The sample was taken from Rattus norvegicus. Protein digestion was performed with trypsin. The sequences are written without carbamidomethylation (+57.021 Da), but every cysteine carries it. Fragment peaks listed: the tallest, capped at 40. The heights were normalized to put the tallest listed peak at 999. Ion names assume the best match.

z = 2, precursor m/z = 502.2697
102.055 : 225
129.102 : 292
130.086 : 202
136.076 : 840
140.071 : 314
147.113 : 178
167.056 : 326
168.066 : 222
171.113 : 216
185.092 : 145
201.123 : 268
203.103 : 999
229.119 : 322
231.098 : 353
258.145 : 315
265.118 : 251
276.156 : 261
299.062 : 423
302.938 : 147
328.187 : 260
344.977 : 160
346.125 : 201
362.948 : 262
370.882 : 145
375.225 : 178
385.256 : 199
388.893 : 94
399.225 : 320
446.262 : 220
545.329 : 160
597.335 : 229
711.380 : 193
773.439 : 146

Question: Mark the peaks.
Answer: y1 +K at 147.113, y2 +Q[Deamidated] at 276.156, y3 +V at 375.225, y4 +A at 446.262, y5 +V at 545.329, y7 +DI at 773.439, b2 +TE at 231.098, b3 +D at 346.125, y1-H2O at 129.102, y1-NH3 at 130.086, y2-H2O at 258.145, a2 at 203.103, internal DIV at 328.187, internal DIVA at 399.225, immonium E at 102.055

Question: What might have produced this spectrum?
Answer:
1) TEDIVAVQ[Deamidated]K (99%)

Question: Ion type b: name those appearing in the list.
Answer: b2 and b3.

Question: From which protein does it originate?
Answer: Neprilysin (Mme, P07861), residues 127 to 135.